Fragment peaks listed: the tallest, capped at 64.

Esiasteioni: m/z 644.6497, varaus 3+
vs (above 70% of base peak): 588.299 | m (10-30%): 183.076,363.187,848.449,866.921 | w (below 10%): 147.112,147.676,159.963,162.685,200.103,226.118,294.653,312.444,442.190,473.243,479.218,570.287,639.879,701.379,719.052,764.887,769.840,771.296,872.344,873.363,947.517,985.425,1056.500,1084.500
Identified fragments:
- 147.112: y1
- 183.076: b2-NH3
- 200.103: b2
- 226.118: int PQ
- 294.653: y5++
- 363.187: y3
- 442.190: int PQTD
- 473.243: y4-H2O
- 570.287: y5-H2O
- 588.299: y5
- 701.379: y6
- 764.887: y13++
- 771.296: b7
- 848.449: y7
- 866.921: y15++
- 872.344: b8
- 947.517: y8
- 985.425: b9
- 1056.500: a10
- 1084.500: b10
ID: AQGFTEDTIVFLPQTDK + a sodium ion in place of a proton (+21.982 Da) (site open)
Confidence in the match: 90%
Species: Homo sapiens; Observed mass: 1930.927 Da

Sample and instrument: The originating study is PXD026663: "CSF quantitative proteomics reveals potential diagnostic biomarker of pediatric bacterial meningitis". The sample derives from Homo sapiens. Label-free proteomics of cerebrospinal fluid from children with bacterial meningitis, viral meningitis and non-infected hospital controls. The aim is to find proteins that distinguish bacterial meningitis from the other groups as diagnostic biomarkers. Sample details: material: cerebrospinal fluid. Digestion: trypsin. Recorded on Q Exactive. Where isotope peaks gave a fragment's charge, it was converted to its singly charged m/z.